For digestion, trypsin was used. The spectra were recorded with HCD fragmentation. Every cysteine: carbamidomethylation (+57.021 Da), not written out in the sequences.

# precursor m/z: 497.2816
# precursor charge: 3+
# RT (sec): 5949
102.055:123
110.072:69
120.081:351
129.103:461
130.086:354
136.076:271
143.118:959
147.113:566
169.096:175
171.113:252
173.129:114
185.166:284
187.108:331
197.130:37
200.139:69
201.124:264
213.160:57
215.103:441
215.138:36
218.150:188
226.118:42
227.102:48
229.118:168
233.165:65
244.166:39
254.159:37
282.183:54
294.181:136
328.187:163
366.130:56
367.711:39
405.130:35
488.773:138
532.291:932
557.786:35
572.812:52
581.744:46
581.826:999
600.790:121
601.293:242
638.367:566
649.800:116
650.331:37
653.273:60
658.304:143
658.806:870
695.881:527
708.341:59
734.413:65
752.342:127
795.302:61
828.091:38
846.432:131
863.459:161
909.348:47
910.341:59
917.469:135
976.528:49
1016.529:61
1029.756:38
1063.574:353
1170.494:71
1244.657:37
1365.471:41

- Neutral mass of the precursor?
  Multiplying (m/z − 1.00728) by 3 gives a neutral mass of 1488.823 Da.

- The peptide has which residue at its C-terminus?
  Lysine [K].

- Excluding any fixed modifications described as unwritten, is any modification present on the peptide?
  No, none.

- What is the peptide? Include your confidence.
  VDIVSLESRSSVAK (0.99)

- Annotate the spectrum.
  147.113 = y1+; 218.150 = y2+; 734.413 = y7+; 367.711 = y7++; 863.459 = y8+; 488.773 = y9++; 1063.574 = y10+; 532.291 = y10++; 581.826 = y11++; 638.367 = y12++; 695.881 = y13++; 215.103 = b2+; 328.187 = b3+; 129.103 = y1-H2O+; 130.086 = y1-NH3+; 200.139 = y2-H2O+; 201.124 = y2-NH3+; 846.432 = y8-NH3+; 187.108 = a2+; 143.118 = internal-VA-CO; 171.113 = internal-VA; 185.166 = internal-IV-CO; 213.160 = internal-IV; 229.118 = internal-DI; 102.055 = immonium E